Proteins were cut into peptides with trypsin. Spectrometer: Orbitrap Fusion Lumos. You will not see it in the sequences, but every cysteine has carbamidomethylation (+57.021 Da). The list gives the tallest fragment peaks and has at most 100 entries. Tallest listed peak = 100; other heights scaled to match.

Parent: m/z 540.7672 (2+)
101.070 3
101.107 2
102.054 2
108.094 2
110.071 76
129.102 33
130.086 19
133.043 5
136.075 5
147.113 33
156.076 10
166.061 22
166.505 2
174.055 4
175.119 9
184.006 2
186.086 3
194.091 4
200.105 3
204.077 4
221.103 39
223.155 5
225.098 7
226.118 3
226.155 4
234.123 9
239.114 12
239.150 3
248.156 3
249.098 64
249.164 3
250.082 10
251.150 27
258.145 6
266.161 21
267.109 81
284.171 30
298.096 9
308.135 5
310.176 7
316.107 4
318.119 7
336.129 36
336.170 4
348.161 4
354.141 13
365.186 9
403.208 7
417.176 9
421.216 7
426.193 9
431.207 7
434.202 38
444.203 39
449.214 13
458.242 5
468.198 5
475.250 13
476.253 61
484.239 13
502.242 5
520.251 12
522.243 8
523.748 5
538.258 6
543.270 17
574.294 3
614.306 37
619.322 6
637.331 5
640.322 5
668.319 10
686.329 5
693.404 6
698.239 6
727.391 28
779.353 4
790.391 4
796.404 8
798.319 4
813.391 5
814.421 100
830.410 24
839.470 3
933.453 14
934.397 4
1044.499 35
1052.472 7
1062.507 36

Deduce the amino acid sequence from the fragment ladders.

The precursor, m/z 540.7672 with charge state 2+, has neutral mass 1079.520 Da.

y ladder, starting at 19.018 for water plus a proton, read from the C-terminus:
y1 147.113: +128.095 = K
y2 284.171: +137.058 = H
y3 444.203: +160.032 = C(+57.02)
y4 543.270: +99.067 = V
y5 614.306: +71.036 = A
y6 727.391: +113.085 = L/I
y7 814.421: +87.030 = S
MH+ - last y ion: 266.11 = a gap, perhaps E + H

b series | from N-terminus | start H+ (1.007):
b2 267.109: +266.102 = a gap, perhaps E + H
b3 354.141: +87.032 = S
b5 538.258: +184.117 = a gap, perhaps A + L/I
b6 637.331: +99.073 = V
Whole peptide (MH+, less water) minus the last b ion: 425.19 = a gap, not read here

Partial sequence: {266.102}SLAVCHK. L is written for L/I.

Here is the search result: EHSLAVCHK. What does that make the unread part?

The gap of 266.102 is EH, calculated 266.102.
Total: 1079.518 Da calculated, 1079.520 Da from the precursor.

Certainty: 99%
Ions assigned: 147.113 -> y1 | 284.171 -> y2 | 444.203 -> y3 | 543.270 -> y4 | 614.306 -> y5 | 727.391 -> y6 | 814.421 -> y7 | 267.109 -> b2 | 354.141 -> b3 | 538.258 -> b5 | 637.331 -> b6 | 129.102 -> y1-H2O | 130.086 -> y1-NH3 | 266.161 -> y2-H2O | 426.193 -> y3-H2O | 249.098 -> b2-H2O | 336.129 -> b3-H2O | 449.214 -> b4-H2O | 520.251 -> b5-H2O | 619.322 -> b6-H2O | 779.353 -> b7-H2O | 102.054 -> a1 | 239.114 -> a2 | 225.098 -> int HS | 298.096 -> int CH | 468.198 -> int AVCH | 101.107 -> immonium K | 110.071 -> immonium H | 133.043 -> immonium C(cam)